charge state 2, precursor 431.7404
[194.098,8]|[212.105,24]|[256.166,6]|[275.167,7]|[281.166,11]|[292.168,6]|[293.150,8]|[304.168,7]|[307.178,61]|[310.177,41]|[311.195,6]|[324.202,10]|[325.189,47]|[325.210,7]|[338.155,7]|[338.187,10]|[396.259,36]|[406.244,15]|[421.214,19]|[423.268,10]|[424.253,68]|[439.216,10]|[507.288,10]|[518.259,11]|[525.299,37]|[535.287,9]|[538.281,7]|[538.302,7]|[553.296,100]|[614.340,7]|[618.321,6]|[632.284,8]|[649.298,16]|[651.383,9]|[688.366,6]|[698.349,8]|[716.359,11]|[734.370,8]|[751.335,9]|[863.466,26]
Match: QT[-18.0106]LVEYK (confidence 85%); alternatively anything else (confidence 15%)
Modifications: dehydration on T2
Molecular formula: C40H63N9O12
Mass error: +7.7 ppm
Intensity explained: 72%
Backbone bonds with an ion: 5 of 6
Precursor neutral mass: 861.466 Da
Stretches of unproven order: Q1-T2
Annotated peaks:
[194.098,8] "none"|[212.105,24] "b2"|[256.166,6] "none"|[275.167,7] "none"|[281.166,11] "none"|[292.168,6] "none"|[293.150,8] "y2-NH3"|[304.168,7] "none"|[307.178,61] "b3-H2O"|[310.177,41] "y2"|[311.195,6] "none"|[324.202,10] "none"|[325.189,47] "b3"|[325.210,7] "none"|[338.155,7] "none"|[338.187,10] "none"|[396.259,36] "a4"|[406.244,15] "b4-H2O"|[421.214,19] "y3-H2O"|[423.268,10] "none"|[424.253,68] "b4"|[439.216,10] "y3"|[507.288,10] "none"|[518.259,11] "none"|[525.299,37] "a5"|[535.287,9] "b5-H2O"|[538.281,7] "y4"|[538.302,7] "none"|[553.296,100] "b5"|[614.340,7] "none"|[618.321,6] "none"|[632.284,8] "none"|[649.298,16] "none"|[651.383,9] "y5"|[688.366,6] "a6"|[698.349,8] "b6-H2O"|[716.359,11] "b6"|[734.370,8] "none"|[751.335,9] "none"|[863.466,26] "none"

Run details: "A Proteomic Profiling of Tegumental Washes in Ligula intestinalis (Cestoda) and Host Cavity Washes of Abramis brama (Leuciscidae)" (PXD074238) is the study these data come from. Conditions of this sample: extract: PBS wash with protease inhibitors. The protease here was trypsin. The measurements were made on timsTOF Pro.